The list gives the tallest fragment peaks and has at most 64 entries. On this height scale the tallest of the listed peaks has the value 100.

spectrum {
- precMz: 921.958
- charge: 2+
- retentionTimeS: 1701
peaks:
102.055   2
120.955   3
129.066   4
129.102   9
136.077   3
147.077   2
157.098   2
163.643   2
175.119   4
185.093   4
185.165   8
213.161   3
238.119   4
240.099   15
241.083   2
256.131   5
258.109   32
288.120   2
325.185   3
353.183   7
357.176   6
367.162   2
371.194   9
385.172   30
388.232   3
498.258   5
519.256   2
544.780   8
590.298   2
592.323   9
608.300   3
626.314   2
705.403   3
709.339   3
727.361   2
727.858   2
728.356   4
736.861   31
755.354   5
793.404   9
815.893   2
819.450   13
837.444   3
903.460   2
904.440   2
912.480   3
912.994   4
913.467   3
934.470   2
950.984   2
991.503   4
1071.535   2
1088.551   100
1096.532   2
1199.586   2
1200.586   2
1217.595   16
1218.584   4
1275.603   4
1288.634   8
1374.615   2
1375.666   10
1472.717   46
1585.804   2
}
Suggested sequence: EQLPSAEPGDNIGFNVR
Match confidence: confident
Next best: none
Mods: none; Theoretical neutral mass: 1841.8908 Da; Explained intensity: 82%; Bond coverage: 13 of 16; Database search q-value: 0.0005; Taxon: Methanococcus maripaludis; Order not fixed by the main ion series: E1-Q2, G13-F14, N15-V16
Explained peaks: a1+ (102.055), internal PS-CO (157.098), y1+ (175.119), internal PS (185.093), internal PSA-H2O (238.119), b2-H2O+ (240.099), b2-NH3+ (241.083), internal PSA (256.131), b2+ (258.109), internal SAE (288.120), b3-H2O+ (353.183), b3+ (371.194), internal PSAE (385.172), y3+ (388.232), y10++ (544.780), y5+ (592.323), b6-H2O+ (608.300), b6+ (626.314), y6+ (705.403), a7+ (727.361), y14-H2O++ (727.858), y14-NH3++ (728.356), y14++ (736.861), b7+ (755.354), y15++ (793.404), y7+ (819.450), y8+ (934.470), y9+ (991.503), y10-NH3+ (1071.535), y10+ (1088.551), y11-H2O+ (1199.586), y11-H2O+ isotope (1200.586), y11+ (1217.595), y12+ (1288.634), y13+ (1375.666), y14+ (1472.717), y15+ (1585.804)

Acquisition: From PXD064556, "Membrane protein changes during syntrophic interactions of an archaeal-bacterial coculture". Species in the dataset: Nitratidesulfovibrio vulgaris str. Hildenborough and Methanococcus maripaludis S2. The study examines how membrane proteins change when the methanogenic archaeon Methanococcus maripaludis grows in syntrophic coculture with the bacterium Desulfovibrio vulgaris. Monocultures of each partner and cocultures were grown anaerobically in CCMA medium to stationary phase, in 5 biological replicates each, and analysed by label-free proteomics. The sample: treatment: monoculture; material: whole cells; medium: CCMA medium, anaerobic, 37 °C; time: stationary phase. Protein cleavage by trypsin. Mass spectrometer Orbitrap Exploris 480, fragmentation HCD.